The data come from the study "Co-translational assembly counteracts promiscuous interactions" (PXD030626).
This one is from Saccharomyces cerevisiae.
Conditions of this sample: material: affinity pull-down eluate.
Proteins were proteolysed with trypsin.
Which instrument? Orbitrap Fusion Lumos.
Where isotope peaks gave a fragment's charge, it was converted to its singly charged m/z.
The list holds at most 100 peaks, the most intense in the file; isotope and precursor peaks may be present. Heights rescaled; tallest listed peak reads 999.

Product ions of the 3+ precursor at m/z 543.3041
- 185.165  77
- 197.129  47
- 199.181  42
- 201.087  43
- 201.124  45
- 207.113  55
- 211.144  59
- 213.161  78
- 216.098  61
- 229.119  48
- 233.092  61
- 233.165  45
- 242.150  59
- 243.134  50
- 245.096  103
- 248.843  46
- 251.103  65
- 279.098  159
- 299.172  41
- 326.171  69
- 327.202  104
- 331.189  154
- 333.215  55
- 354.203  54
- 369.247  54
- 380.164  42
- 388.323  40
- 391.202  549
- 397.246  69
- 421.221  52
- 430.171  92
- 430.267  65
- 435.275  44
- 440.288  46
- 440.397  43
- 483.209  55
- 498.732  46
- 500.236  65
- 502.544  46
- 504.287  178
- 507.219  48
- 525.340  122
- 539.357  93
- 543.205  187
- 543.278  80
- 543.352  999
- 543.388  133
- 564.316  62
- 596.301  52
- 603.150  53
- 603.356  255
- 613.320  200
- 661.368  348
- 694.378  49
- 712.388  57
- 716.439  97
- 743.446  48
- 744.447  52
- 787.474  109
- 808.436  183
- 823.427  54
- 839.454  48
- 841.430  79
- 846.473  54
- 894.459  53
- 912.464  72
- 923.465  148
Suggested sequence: QIEELVEAIVLPM[Oxidation]K (0.98)
Modifications: oxidation on M13
Explained intensity: 32%
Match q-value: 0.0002
Protein: 26S proteasome regulatory subunit 6A (RPT5, P33297)
Location: 189-202
Measured neutral mass: 1626.890 Da
Order not fixed by the main ion series: Q1-I2, P12-K14
Assignments: 391.20 is y3, 504.29 is y4, 603.36 is y5, 716.44 is y6, 787.47 is y7, 242.15 is b2, 500.24 is b4, 613.32 is b5, 712.39 is b6, 841.43 is b7, 912.46 is b8, 327.20 is y3-CH4SO, 440.29 is y4-CH4SO, 539.36 is y5-CH4SO, 483.21 is b4-NH3, 694.38 is b6-H2O, 823.43 is b7-H2O, 894.46 is b8-H2O